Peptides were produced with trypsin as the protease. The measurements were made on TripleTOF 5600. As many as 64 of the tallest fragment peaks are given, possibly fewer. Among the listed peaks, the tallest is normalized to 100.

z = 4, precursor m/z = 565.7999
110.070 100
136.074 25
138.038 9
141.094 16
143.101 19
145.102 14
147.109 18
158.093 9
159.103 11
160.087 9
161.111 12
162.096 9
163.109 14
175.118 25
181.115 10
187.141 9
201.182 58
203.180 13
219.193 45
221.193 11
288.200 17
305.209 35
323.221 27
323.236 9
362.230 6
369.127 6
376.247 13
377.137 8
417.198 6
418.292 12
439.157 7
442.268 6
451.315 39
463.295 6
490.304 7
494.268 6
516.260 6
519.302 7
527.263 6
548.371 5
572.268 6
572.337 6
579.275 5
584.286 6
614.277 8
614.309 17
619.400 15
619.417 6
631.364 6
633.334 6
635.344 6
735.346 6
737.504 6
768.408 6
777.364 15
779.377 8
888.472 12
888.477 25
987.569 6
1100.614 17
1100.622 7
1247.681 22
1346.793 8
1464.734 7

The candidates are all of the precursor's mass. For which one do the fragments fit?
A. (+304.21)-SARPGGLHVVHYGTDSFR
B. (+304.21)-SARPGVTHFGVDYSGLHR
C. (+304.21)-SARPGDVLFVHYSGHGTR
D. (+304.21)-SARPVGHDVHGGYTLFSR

C
How many b and y ions match? 1 for A, 1 for B, 9 for C and 1 for D.

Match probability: 99%
Identified fragments: 175.118 = y1 +R, 527.263 = y5, 614.309 = y6 +S, 777.364 = y7 +Y, 888.477 = b6, 987.569 = b7 +V, 1100.622 = b8 +L, 1247.681 = b9 +F, 1346.793 = b10 +V, 158.093 = y1-NH3, 572.268 = y10-NH3++, 110.070 = immonium H, 136.074 = immonium Y, 305.209 = whole tag